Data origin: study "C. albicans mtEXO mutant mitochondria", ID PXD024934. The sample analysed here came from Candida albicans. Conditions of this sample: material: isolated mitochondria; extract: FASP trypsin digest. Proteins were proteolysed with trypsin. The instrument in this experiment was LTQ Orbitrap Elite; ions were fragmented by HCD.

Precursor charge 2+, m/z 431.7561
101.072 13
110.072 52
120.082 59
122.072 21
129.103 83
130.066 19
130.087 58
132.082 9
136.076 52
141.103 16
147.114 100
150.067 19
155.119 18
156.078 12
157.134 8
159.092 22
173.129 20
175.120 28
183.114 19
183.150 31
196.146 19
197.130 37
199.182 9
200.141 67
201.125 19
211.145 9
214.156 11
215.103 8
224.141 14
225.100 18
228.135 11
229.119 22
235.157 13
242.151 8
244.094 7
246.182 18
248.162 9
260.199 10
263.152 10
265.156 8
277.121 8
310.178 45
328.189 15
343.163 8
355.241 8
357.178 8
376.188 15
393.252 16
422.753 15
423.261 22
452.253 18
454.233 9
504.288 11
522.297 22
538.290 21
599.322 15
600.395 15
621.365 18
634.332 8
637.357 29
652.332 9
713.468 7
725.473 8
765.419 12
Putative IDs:
1) QLVEFVK 0.99
Modifications: none
Molecular formula: C41H67N9O11
Calculated monoisotopic mass: 861.4960 Da
Mass error: +1.9 ppm
Matched intensity: 37%
Backbone bonds with an ion: 5 of 6
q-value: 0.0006
Protein match: Ubiquitin-specific protease (CAALFM_C102040CA, A0A1D8PCM4)
Protein positions: 138-144
Order taken from the database: Q1-L2
Ions assigned: y1 at 147.114, y2 at 246.182, y3 at 393.252, y4 at 522.297, y5 at 621.365, b2 at 242.151, y1-H2O at 129.103, y1-NH3 at 130.087, y4-H2O at 504.288, b2-H2O at 224.141, b4-H2O at 452.253, b5-H2O at 599.322, a1 at 101.072, a2 at 214.156, p-H2O^2 at 422.753, int(VEF) at 376.188, imm(F) at 120.082